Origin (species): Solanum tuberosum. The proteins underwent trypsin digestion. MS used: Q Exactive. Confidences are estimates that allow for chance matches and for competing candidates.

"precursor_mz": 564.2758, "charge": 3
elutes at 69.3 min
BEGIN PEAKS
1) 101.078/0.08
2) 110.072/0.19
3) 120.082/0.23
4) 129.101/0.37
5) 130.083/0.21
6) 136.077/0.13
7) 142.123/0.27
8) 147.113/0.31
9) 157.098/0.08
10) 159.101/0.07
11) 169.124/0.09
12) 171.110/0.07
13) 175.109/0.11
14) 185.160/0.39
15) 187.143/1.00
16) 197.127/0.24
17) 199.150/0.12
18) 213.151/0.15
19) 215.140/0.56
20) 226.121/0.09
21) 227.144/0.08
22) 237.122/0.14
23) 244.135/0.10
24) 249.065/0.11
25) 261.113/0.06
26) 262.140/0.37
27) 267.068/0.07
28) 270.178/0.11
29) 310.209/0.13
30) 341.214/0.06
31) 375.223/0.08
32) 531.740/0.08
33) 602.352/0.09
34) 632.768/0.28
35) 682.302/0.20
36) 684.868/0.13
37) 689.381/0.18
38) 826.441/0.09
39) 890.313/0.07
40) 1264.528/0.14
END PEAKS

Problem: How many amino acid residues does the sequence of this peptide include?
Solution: Number of residues: 16.

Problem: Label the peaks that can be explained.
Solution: y1 +K (147.113) | y2 +D (262.140) | y3 +I (375.223) | y6 +GGL (602.352) | y7 +S (689.381) | y8 +H (826.441) | y10^2 +SC(+45.99) (531.740) | y12 +SD (1264.528) | y12^2 (632.768) | y13^2 +V (682.302) | b2 +IT (215.140) | y1-H2O (129.101) | b2-H2O (197.127) | b3-H2O (310.209) | a2 (187.143) | imm H (110.072)

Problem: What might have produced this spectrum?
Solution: ITIVSDSC(+45.99)HSGGLIDK
Probability correct: 99%
Close rivals: none in contention

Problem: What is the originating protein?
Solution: Peptidase C14 caspase domain-containing protein (KY290_037947, A0ABQ7TX03), residues 132 to 147; the same sequence is also encoded elsewhere (other genes: 1).

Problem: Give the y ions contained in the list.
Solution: y1, y2, y3, y6, y7, y8, y10, y12 and y13.

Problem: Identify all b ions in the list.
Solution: b2.

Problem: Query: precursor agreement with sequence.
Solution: That is an error of -0.6 ppm, since the calculated m/z is 564.2761.